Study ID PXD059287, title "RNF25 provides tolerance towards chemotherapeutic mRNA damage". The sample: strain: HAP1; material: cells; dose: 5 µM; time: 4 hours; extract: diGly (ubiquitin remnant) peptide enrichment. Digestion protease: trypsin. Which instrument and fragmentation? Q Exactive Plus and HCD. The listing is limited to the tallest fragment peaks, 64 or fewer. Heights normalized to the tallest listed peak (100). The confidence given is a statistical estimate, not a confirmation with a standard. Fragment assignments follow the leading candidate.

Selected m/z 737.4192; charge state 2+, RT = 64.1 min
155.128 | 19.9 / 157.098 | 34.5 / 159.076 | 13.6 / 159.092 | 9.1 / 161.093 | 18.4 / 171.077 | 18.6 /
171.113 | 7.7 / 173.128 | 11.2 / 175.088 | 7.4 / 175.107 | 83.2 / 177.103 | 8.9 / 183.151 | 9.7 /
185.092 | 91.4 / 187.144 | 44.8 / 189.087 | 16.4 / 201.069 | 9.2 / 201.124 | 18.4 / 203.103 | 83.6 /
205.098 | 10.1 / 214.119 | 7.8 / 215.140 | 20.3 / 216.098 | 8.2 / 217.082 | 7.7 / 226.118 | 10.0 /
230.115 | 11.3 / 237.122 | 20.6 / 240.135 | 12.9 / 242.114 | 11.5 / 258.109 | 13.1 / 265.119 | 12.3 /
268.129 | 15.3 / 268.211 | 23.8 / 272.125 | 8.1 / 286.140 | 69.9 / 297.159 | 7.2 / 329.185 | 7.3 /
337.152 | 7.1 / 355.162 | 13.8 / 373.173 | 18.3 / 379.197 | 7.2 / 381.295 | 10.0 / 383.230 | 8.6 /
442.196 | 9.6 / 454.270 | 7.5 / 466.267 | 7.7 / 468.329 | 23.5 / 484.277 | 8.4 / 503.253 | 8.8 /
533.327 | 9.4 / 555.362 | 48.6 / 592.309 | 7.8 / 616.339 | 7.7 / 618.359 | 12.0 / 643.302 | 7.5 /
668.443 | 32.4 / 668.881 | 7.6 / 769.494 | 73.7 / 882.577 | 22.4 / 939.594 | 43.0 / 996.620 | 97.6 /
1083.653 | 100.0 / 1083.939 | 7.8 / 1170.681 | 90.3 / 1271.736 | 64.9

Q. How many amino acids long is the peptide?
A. It has 15 residues.

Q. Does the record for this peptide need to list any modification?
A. Yes, it has a heavy SILAC label on K15.

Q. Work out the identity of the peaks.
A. {"y1": 155.128, "y2": 268.211, "y3": 381.295, "y4": 468.329, "y5": 555.362, "y6": 668.443, "y7": 769.494, "y8": 882.577, "y9": 939.594, "y10": 996.620, "y11": 1083.653, "y12": 1170.681, "y13": 1271.736, "b2": 203.103, "y11-H2O++": 533.327, "b2-H2O": 185.092, "b3-H2O": 286.140, "b4-H2O": 373.173, "a2": 175.107, "internal-TS-CO": 161.093, "internal-TS-H2O": 171.077, "internal-GL": 171.113, "internal-IS-CO": 173.128, "internal-LT-CO": 187.144, "internal-TS": 189.087, "internal-IS": 201.124, "internal-LT": 215.140, "internal-GGLT": 329.185}

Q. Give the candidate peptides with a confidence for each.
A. TTTSSGGLTISSLLK(+8)
P(correct): 99%